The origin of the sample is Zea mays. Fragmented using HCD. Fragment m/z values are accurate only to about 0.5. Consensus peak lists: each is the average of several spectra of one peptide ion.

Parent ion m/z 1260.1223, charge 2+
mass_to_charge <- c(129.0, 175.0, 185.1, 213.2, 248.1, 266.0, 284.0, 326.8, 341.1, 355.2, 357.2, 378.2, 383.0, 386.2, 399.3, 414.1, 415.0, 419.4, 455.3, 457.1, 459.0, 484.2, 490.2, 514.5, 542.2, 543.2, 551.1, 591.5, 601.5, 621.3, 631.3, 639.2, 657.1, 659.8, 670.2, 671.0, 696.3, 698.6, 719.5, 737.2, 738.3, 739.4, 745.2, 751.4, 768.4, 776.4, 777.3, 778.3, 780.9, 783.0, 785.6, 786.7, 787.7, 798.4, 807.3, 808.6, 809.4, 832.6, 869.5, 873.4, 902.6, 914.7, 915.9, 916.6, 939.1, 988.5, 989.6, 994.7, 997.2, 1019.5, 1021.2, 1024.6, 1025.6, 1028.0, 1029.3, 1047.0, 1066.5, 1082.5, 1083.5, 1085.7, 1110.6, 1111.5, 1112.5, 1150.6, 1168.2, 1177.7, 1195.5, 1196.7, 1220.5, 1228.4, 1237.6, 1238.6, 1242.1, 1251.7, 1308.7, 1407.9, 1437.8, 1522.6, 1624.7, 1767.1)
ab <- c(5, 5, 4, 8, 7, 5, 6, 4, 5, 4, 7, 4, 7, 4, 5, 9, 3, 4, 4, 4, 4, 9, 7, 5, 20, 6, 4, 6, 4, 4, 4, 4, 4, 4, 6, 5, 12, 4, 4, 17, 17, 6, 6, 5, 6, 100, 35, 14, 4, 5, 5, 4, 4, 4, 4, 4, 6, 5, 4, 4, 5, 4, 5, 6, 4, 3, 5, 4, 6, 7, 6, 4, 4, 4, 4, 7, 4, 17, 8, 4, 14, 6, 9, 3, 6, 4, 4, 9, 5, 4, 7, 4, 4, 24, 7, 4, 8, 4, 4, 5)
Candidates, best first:
1) SPDGGKPEQTDVLIGSNQPDTVHK [high]
Modified residues: none
Chemical formula: C106H171N31O40
Calculated mass: 2518.2300 Da
Intensity explained: 26%
Backbone bonds with an ion: 16 of 23
Identified fragments:
* 284.0 = y2
* 484.2 = y4
* 696.3 = y6
* 1025.6 = y9
* 1082.5 = y10
* 1195.5 = y11
* 1308.7 = y12
* 1407.9 = y13
* 1522.6 = y14
* 1110.6 = y21++
* 185.1 = b2
* 357.2 = b4
* 414.1 = b5
* 542.2 = b6
* 639.2 = b7
* 768.4 = b8
* 1112.5 = b11
* 1437.8 = b14
* 129.0 = y1-H2O
* 266.0 = y2-H2O
* 807.3 = y7-NH3
* 621.3 = b7-H2O
* 751.4 = b8-NH3
* 386.2 = a5
* 543.2 = b6 isotope
* 1083.5 = y10 isotope